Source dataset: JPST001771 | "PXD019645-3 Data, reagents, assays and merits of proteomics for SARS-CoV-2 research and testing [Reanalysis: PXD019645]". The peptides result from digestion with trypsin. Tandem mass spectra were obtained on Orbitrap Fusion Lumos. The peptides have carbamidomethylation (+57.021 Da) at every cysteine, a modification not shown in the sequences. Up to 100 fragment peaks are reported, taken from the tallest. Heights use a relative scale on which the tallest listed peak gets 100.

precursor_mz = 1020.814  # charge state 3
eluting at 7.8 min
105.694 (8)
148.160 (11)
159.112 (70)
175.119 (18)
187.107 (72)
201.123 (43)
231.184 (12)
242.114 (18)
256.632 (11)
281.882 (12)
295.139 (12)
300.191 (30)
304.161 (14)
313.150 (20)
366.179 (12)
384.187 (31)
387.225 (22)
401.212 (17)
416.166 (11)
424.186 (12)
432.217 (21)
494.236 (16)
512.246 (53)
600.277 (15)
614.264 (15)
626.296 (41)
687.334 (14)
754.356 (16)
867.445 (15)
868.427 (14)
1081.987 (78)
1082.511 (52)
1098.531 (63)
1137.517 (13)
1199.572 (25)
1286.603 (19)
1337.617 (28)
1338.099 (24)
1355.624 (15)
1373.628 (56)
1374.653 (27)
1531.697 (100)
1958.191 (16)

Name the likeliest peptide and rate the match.
1. SVLSPGSAAQPSSCSISASSTGSSLQGHQER | 0.99

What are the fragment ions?
* 1531.70 = y15
* 1081.99 = y21²⁺
* 187.11 = b2
* 159.11 = a2
* 1098.53 = y10
* 1373.63 = y13
* 512.25 = y9-H2O²⁺
* 201.12 = internal LS
* 626.30 = y5
* 384.19 = internal AQPS
* 300.19 = b3
* 1337.62 = y27²⁺
* 1199.57 = y11
* 387.23 = b4
* 432.22 = y3
* 313.15 = internal QPS
* 1286.60 = y12
* 175.12 = y1
* 242.11 = internal SPG
* 754.36 = y6
* 867.45 = y7
* 1355.62 = y13-H2O
* 304.16 = y2
* 687.33 = y13²⁺
* 1137.52 = y22-NH3²⁺
* 295.14 = internal QPS-H2O

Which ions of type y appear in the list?
y1, y2, y3, y5, y6, y7, y10, y11, y12, y13, y15, y21 and y27.

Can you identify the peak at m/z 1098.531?
The signal at m/z 1098.531 corresponds to y10, namely the last 10 residues (GSSLQGHQER), charge 1+.

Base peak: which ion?
m/z 1531.697 is labelled y15, which refers to the last 15 residues (SASSTGSSLQGHQER), charge 1+.